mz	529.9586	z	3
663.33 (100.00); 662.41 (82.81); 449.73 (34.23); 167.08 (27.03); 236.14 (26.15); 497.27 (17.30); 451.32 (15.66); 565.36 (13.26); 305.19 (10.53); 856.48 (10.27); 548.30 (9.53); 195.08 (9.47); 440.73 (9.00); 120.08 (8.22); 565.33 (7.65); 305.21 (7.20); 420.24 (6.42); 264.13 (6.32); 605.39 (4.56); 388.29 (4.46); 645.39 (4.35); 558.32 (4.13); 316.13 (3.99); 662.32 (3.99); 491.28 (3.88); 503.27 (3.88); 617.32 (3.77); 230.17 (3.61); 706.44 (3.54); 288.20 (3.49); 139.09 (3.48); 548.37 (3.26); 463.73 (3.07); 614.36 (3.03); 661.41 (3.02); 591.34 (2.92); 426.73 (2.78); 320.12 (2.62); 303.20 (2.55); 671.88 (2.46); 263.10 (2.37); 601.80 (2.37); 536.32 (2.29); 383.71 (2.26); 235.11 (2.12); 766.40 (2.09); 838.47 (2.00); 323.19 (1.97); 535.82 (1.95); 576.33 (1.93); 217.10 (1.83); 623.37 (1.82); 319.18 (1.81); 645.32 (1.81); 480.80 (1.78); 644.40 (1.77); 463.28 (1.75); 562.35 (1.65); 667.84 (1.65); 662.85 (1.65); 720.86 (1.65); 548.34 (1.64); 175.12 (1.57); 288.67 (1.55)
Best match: (tmtpro)-DAGDPS(-h2o)PPNK(tmtpro)
Probability correct: 0.85
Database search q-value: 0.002; Measured neutral mass: 1586.854 Da; Residues the ladder does not order: P5-P7
Fragment annotation: 451.32 y(1); 565.36 y(2); 662.41 y(3); 463.28 y(6)^2; 420.24 b(1); 491.28 b(2); 548.30 b(3); 663.33 b(4); 548.34 y(2)-NH3; 644.40 y(3)-H2O; 645.39 y(3)-NH3; 645.32 b(4)-H2O; 139.09 internal-PS(-h2o)-CO; 167.08 internal-PS(-h2o); 264.13 internal-PS(-h2o)P; 305.21 whole tag

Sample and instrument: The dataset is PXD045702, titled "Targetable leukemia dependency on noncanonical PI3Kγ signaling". Sample species: Homo sapiens. The proteins were cleaved with trypsin. The instrument was Orbitrap Fusion Lumos, and the fragmentation method was HCD.